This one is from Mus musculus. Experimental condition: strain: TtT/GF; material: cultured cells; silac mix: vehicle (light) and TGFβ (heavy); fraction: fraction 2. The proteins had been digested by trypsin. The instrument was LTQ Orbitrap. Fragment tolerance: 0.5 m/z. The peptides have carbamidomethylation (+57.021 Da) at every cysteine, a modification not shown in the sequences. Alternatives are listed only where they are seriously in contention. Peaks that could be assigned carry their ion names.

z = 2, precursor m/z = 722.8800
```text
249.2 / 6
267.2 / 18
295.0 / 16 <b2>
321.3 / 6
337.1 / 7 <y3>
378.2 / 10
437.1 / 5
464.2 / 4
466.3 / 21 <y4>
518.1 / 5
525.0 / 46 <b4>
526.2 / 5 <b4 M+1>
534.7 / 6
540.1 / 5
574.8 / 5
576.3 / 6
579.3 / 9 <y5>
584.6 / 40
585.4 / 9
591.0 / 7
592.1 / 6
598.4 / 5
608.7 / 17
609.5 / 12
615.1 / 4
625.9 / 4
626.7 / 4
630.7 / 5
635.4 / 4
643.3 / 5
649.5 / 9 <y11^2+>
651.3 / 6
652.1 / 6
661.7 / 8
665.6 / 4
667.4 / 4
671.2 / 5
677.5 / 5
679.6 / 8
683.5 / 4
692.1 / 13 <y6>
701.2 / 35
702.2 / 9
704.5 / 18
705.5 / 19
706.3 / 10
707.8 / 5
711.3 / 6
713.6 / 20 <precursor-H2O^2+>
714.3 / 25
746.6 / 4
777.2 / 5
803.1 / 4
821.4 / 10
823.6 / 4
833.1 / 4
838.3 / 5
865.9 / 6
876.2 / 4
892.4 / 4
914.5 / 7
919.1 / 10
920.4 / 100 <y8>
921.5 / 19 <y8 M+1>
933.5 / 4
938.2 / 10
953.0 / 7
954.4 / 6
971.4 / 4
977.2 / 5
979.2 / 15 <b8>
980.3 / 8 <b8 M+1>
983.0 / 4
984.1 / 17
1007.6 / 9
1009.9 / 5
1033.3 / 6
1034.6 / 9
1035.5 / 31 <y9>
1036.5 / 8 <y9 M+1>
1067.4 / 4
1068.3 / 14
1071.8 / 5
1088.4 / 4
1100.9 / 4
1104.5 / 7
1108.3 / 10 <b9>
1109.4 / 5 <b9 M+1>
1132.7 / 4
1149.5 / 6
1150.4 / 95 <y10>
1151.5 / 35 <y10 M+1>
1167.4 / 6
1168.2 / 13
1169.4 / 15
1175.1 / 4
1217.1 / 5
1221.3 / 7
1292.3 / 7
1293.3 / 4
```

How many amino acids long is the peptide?
Length: 12 residues.

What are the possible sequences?
FFDDPMLLELAK(+6)
Confidence: 0.99
Close rivals: none close

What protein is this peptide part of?
116 kDa U5 small nuclear ribonucleoprotein component (Eftud2, O08810), residues 951 to 962.

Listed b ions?
b2, b4, b8 and b9.

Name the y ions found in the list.
y3, y4, y5, y6, y8, y9, y10 and y11.

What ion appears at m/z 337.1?
Assignment for m/z 337.1: y3, i.e. the last 3 residues (LAK), charge 1+.